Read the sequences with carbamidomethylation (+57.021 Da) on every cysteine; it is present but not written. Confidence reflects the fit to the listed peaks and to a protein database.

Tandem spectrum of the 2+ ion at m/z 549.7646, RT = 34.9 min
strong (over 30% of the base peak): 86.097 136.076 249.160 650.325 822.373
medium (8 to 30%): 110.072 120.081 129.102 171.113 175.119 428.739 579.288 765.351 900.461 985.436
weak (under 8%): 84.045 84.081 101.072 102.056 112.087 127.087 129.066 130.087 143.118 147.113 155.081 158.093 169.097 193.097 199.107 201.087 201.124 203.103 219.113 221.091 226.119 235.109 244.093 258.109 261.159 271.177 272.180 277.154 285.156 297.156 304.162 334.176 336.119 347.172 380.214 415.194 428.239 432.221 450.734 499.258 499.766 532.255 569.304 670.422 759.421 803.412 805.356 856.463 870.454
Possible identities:
1. LYGDAFQER [almost certain, 99%]
Modified residues: none; Elemental formula: C49H71N13O16; Intensity explained: 77%; Bond coverage: 8 of 8; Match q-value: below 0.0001; Protein: Lipoprotein (MXAN_1162, Q1DD51); Position in protein: 884-892; Species: Myxococcus xanthus; Precursor neutral mass: 1097.515 Da; Residues whose order the peaks leave open: none
Ions assigned:
Imm-E-18	84.045
Imm-L/I	86.097
Imm-Q	101.072
Imm-E	102.056
Imm-R-17	112.087
Imm-F	120.081
Imm-Y	136.076
y_1-17	158.093
y_1	175.119
int YG-28	193.097
int AF	219.113
int YG	221.091
int GDA	244.093
a_2	249.160
int QE	258.109
b_2	277.154
y_2	304.162
b_3	334.176
int YGD	336.119
int AFQ	347.172
y_3-17	415.194
y_3	432.221
y_4	579.288
y_5	650.325
y_6	765.351
y_7	822.373
y_8	985.436

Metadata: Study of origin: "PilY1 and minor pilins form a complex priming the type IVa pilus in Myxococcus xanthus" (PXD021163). Sample source (organism): Myxococcus xanthus DK 1622. Sample conditions: strain: DK1622 derivative. The proteins underwent trypsin digestion. Data acquired on Q Exactive.